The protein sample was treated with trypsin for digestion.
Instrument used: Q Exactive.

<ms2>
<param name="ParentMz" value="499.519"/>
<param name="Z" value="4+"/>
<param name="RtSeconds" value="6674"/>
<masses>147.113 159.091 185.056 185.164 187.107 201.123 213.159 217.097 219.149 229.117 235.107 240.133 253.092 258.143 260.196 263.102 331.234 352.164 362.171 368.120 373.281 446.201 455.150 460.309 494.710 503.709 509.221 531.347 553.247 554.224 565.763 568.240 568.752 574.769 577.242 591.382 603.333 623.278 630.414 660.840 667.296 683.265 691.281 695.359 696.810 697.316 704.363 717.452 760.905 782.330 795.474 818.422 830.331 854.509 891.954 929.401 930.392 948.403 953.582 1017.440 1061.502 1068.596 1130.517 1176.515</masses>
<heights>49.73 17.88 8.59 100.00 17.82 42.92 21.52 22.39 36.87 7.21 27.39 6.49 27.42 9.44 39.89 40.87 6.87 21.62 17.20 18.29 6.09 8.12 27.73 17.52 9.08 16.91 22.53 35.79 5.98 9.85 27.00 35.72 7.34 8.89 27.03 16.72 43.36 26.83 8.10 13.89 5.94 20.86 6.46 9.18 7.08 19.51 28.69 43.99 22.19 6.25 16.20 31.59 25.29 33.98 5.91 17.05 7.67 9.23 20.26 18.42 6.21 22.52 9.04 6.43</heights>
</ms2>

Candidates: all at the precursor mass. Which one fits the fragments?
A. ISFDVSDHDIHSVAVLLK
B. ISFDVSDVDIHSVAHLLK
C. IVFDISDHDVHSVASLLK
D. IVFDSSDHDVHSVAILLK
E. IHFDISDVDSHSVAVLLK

C, IVFDISDHDVHSVASLLK. Matched b and y ion counts: 4 for A, 4 for B, 17 for C, 7 for D and 5 for E.

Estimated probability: 99%
Marked peaks:
147.113  y1
185.164  a2
187.107  internal SV
201.123  internal IS
213.159  b2
229.117  internal DI
235.107  internal FD-CO
240.133  internal SVA-H2O
253.092  internal DH
258.143  internal SVA
260.196  y2
263.102  internal FD
362.171  internal VFD
368.120  internal DHD
373.281  y3
455.150  internal SDHD
460.309  y4
531.347  y5
603.333  y11^2
630.414  y6
660.840  y12^2
695.359  y13-H2O^2
704.363  y13^2
717.452  y7
760.905  y14^2
818.422  y15^2
854.509  y8
891.954  y16^2
953.582  y9
1068.596  y10